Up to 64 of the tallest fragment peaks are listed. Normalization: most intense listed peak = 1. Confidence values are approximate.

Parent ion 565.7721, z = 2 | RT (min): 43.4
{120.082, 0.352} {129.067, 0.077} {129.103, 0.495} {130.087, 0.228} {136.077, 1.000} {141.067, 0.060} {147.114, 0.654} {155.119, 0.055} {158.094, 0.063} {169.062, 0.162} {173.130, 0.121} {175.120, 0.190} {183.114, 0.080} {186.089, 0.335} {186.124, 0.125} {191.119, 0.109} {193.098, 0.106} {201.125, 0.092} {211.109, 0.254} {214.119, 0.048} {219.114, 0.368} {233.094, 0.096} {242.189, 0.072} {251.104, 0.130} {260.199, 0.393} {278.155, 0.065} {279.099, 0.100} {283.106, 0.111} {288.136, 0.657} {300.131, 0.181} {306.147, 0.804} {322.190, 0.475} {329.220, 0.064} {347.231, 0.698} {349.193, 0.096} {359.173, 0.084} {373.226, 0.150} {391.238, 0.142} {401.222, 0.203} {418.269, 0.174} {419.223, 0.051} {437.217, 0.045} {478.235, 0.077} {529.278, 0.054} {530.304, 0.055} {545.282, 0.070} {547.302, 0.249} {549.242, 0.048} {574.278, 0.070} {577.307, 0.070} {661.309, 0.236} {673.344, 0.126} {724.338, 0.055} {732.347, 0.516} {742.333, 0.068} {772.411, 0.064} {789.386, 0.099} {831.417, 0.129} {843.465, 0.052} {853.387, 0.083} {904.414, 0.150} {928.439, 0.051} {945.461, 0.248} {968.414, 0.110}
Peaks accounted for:
| m/z | ion |
|---|---|
| 175.12 | y1 |
| 322.19 | y2 |
| 437.22 | y3 |
| 574.28 | y4 |
| 661.31 | y5 |
| 732.35 | y6 |
| 831.42 | y7 |
| 945.46 | y8 |
| 186.09 | b2 |
| 300.13 | b3 |
| 928.44 | y8-NH3 |
| 169.06 | b2-NH3 |
| 283.11 | b3-NH3 |
| 158.09 | a2 |
| 120.08 | Imm-F |
Candidates:
1. GQNVASHDFR (very high, 99%)
Mods: none
Elemental formula: C47H71N17O16
Precursor error: +2.8 ppm
Intensity explained: 25%
Species: Bombyx mori
Specificity: one end was not made by the enzyme
Residues the ladder does not order: G1-Q2

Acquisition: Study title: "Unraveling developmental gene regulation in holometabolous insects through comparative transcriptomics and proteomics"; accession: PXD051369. The sample derives from Bombyx mori. Sample conditions: material: whole animal; time: egg, freshly laid (white); stage: egg. Digestion enzyme: trypsin. The measurements used Orbitrap Exploris 480 as the mass spectrometer and HCD for fragmentation.